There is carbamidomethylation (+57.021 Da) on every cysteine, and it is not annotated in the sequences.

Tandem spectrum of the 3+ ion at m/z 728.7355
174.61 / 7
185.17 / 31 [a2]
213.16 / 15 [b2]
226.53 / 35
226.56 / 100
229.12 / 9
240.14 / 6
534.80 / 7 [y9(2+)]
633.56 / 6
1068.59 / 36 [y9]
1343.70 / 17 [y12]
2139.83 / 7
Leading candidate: VITSIDLVSSTPTFSFVSKR (60%)
Precursor neutral mass: 2183.185 Da

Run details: Sample organism: Fomitopsis pinicola. The digesting enzyme was trypsin. Which instrument? Orbitrap Exploris 480.